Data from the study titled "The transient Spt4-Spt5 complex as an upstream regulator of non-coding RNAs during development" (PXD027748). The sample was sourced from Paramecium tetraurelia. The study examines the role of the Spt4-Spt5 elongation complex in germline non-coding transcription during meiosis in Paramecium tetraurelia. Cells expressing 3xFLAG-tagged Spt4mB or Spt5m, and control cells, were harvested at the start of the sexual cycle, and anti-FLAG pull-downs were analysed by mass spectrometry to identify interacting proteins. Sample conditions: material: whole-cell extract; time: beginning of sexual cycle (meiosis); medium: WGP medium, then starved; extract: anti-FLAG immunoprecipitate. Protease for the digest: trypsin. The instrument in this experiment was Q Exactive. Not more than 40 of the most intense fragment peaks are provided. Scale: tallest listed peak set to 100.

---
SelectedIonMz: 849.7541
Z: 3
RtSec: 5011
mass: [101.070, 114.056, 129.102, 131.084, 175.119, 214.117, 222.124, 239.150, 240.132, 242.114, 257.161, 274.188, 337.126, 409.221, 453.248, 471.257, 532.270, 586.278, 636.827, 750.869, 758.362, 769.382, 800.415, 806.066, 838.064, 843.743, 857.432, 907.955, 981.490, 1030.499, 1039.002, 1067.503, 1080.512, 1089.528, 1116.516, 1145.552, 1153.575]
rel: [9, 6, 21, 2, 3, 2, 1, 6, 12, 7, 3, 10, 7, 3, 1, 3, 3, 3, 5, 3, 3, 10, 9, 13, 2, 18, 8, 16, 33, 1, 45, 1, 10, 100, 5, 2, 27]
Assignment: [+42.0106]-AQKTDFTNVVERPNFPEEEVR, confident
Modifications: acetylation on the N-terminus; Molecular formula: C111H171N31O38; Calculated mass: 2546.2401 Da; Mass error: +0.1 ppm; Cleavages seen: 14 of 20; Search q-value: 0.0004
Fragment ions: immonium Q = 101.070, b1 = 114.056, y1 = 175.119, a2 = 214.117, b2 = 242.114, y2-NH3 = 257.161, y2 = 274.188, b4-H2O = 453.248, b4 = 471.257, y4 = 532.270, b5 = 586.278, y10++ = 636.827, y12++ = 750.869, y6 = 758.362, y19+++ = 769.382, y13++ = 800.415, precursor-H2O+++ = 843.743, y14++ = 857.432, y15++ = 907.955, y16++ = 981.490, y17++ = 1039.002, y18-H2O++ = 1080.512, y18++ = 1089.528, y19++ = 1153.575